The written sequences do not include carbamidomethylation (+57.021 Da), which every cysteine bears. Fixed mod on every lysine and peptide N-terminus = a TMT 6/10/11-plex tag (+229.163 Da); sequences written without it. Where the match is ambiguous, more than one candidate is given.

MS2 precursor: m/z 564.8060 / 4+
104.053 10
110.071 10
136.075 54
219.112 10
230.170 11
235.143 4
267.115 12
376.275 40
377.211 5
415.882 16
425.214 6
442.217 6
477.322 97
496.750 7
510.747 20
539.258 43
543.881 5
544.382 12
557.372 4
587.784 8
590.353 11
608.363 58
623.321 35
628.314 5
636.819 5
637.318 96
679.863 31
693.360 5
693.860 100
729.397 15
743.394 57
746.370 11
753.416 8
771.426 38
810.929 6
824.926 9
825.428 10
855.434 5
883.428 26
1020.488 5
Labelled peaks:
693.860 b(12)^2
477.322 y(2)
637.318 b(11)^2
608.363 y(3)
743.394 b(13)^2
136.075 imm(Y)
539.258 b(9)^2
376.275 y(1)
771.426 y(4)
883.428 b(7)
510.747 b(8)^2
746.370 b(6)
230.170 whole tag
590.353 y(8)^2
825.428 b(14)^2 isotope
110.071 imm(H)
104.053 imm(M)
824.926 b(14)^2
753.416 y(4)-H2O
587.784 b(10)^2
425.214 b(11)^3
442.217 b(7)^2
377.211 y(4)-H2O^2
628.314 b(11)-H2O^2
855.434 a(7)
1020.488 b(8)
Candidate: EAMGGAHHGPVLVYMTK
P(correct): 99%
Other contenders: nothing close
Modified residues: only the fixed ones; Error: -0.5 ppm; Explained intensity: 82%; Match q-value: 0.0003; Stretches of unproven order: E1-A6

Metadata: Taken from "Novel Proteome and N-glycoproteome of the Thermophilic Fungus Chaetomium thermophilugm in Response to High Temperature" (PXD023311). Organism of origin: Thermochaetoides thermophila. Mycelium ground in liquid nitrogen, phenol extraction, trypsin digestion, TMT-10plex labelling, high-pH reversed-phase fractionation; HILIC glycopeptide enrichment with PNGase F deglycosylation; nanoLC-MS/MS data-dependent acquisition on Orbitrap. Recorded for this sample: strain: CGMCC 3.17990; material: mycelium; medium: CCM medium; time: 3 days growth; temperature: 30, 50 and 55 °C mixed in one TMT set; fraction: 6. Digest: trypsin. Measured on Q Exactive Plus (HCD).